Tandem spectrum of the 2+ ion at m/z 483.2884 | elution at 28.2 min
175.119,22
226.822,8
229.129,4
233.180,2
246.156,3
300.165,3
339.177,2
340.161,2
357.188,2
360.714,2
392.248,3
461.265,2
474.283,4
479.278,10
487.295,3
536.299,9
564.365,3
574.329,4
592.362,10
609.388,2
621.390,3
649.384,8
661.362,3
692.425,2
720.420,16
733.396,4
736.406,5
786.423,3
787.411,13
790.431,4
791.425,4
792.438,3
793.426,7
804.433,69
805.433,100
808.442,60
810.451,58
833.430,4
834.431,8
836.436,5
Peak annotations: [(175.119, "y1 +R"), (246.156, "y2 +A"), (487.295, "y5 +GIA"), (574.329, "y6 +S"), (392.248, "b1 +[TMTpro]-S"), (479.278, "b2 +S"), (536.299, "b3 +G"), (649.384, "b4 +I"), (720.420, "b5 +A"), (229.129, "y2-NH3"), (300.165, "y3-NH3"), (461.265, "b2-H2O"), (621.390, "a4"), (692.425, "a5"), (474.283, "parent-H2O++")]
Proposed peptide: [TMTpro]-SSGIAAR
Probability correct: 99%
Molecular formula: C34[13C]7H73N11[15N]2O13
Error: -0.4 ppm
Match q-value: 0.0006
Protein: Gene product involved in ubiquinone production (aarF, Q6MQN8)
Position in protein: 340-346
Stretches of unproven order: none

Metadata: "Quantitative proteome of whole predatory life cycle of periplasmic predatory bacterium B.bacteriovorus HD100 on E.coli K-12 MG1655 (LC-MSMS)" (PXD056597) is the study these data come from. Origin (species): Bdellovibrio bacteriovorus HD100. For digestion, trypsin was used. The spectra were recorded on Orbitrap Fusion Lumos.